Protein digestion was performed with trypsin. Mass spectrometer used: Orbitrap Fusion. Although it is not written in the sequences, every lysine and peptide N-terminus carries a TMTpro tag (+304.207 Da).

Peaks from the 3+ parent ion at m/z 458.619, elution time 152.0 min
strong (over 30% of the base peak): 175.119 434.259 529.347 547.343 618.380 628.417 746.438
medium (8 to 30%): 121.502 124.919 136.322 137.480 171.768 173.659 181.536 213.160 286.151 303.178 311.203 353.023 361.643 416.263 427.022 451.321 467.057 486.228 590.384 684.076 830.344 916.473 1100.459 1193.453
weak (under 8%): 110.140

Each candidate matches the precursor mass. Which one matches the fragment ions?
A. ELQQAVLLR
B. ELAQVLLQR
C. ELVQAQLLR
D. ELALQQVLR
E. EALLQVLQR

It's B: ELAQVLLQR. Ion matches (b and y): 3 for A, 9 for B, 4 for C, 4 for D and 5 for E.

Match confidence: very high, 99%
Identified fragments:
mz,ion
175.12,y(1)+
213.16,int VL
286.15,y(2)-NH3+
303.18,y(2)+
416.26,y(3)+
434.26,b(1)+
529.35,y(4)+
547.34,b(2)+
590.38,a(3)+
618.38,b(3)+
628.42,y(5)+
746.44,b(4)+